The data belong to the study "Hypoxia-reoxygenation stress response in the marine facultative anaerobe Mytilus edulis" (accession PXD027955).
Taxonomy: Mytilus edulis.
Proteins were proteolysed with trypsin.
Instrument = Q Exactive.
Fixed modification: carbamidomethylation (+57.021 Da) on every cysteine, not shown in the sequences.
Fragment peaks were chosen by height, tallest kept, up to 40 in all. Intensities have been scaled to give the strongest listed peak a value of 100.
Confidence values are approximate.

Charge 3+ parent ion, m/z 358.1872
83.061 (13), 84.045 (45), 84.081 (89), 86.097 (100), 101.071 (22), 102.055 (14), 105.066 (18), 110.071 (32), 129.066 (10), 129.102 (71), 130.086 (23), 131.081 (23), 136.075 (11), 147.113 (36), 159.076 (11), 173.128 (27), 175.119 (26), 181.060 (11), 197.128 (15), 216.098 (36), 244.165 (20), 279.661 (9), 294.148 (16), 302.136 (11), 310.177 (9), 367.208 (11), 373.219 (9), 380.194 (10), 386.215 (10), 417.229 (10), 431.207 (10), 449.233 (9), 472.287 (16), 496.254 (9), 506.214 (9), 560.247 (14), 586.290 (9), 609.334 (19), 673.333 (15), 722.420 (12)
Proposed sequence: ASQILEHM[+15.9949]K 99%
Precursor mass error: +1.4 ppm; Explained intensity: 68%; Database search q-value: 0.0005
Peak assignments: imm E-H2O = 84.045, imm K-NH3 = 84.081, imm L/I = 86.097, imm Q = 101.071, imm E = 102.055, imm H = 110.071, y1-H2O = 129.102, y1-NH3 = 130.086, a2 = 131.081, y1 = 147.113, b2 = 159.076, y2 = 294.148, y3-CH4SO = 367.208, internal LEH = 380.194, y3 = 431.207, y7-NH3++ = 449.233, y4-CH4SO = 496.254, y4 = 560.247, y5-CH4SO = 609.334, y5 = 673.333, y6-CH4SO = 722.420